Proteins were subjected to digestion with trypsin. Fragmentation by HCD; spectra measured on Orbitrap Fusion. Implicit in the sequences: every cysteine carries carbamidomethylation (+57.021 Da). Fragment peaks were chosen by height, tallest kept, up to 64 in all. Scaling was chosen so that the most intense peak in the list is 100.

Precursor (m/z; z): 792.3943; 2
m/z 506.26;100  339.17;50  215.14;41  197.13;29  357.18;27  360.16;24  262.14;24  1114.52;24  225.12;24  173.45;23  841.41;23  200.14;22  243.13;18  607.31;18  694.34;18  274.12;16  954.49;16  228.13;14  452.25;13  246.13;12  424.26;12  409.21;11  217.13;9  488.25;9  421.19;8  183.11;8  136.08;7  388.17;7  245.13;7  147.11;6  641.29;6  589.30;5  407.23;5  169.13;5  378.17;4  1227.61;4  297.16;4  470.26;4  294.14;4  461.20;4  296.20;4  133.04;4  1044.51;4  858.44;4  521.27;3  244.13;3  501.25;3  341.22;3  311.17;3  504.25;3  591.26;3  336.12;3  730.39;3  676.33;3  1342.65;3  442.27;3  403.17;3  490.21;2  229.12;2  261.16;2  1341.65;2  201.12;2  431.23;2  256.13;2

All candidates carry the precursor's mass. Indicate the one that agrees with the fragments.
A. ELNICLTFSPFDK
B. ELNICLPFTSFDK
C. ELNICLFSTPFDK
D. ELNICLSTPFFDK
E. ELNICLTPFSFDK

C fits best.

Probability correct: 0.99
Annotated peaks: 133.04 is immonium C(cam), 147.11 is y1, 200.14 is internal LN-CO, 215.14 is a2, 217.13 is internal PF-CO, 225.12 is b2-H2O, 228.13 is internal LN, 243.13 is b2, 244.13 is y2-H2O, 245.13 is internal PF, 246.13 is internal IC-CO, 261.16 is internal LF, 262.14 is y2, 274.12 is internal IC, 339.17 is b3-H2O, 341.22 is internal LNI, 357.18 is b3, 360.16 is internal PFD, 388.17 is internal NIC, 409.21 is y3, 421.19 is internal CLF, 442.27 is a4, 452.25 is b4-H2O, 461.20 is internal TPFD, 470.26 is b4, 488.25 is y4-H2O, 501.25 is internal LNIC, 506.26 is y4, 589.30 is y5-H2O, 607.31 is y5, 676.33 is y6-H2O, 694.34 is y6, 841.41 is y7, 954.49 is y8, 1114.52 is y9, 1227.61 is y10, 1341.65 is y11, 1342.65 is y11 iso1